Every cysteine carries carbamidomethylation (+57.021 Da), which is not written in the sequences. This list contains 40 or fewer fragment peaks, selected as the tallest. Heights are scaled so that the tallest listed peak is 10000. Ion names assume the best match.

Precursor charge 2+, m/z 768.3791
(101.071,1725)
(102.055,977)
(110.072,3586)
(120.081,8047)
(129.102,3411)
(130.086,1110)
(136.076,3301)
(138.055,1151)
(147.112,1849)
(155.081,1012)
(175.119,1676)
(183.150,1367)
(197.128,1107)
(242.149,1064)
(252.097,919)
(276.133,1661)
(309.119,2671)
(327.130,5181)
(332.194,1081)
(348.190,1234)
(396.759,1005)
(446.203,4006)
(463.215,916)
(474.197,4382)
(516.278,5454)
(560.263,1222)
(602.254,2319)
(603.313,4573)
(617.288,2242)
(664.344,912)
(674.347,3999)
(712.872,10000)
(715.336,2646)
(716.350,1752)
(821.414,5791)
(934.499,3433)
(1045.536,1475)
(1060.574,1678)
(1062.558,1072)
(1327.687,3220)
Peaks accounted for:
- y1 +K, 147.11
- y3 +GQ, 332.19
- y5 +PS, 516.28
- y6 +S, 603.31
- y7 +A, 674.35
- y8 +F, 821.41
- y9 +L, 934.50
- y10 +Q, 1062.56
- y14^2, 712.87
- b4, 327.13
- b5 +F, 474.20
- b6 +Q, 602.25
- b7 +L, 715.34
- y1-18, 129.10
- y1-17, 130.09
- y10-17, 1045.54
- b3-18, 252.10
- b4-18, 309.12
- a2, 155.08
- a5, 446.20
- int QL, 242.15
- int FQ, 276.13
- imm(Q), 101.07
- imm(F), 120.08
Shortlist:
  [Gln->pyro-Glu]-QASGFQLFASPSGQK | almost certain, 99%
Modified residues: cyclisation to pyroglutamate on the N-terminus
Chemical formula: C69H102N18O22
Explained intensity: 74%
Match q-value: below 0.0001
Species: Mus musculus
Precursor neutral mass: 1534.744 Da
Order not shown by the fragments: A2-G4, P11-S12, G13-Q14

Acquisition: Origin (species): Mus musculus. Sample conditions: genotype: wild type; material: lung; extract: integral membrane fraction (carbonate-extracted); time: adult. The digesting enzyme was trypsin.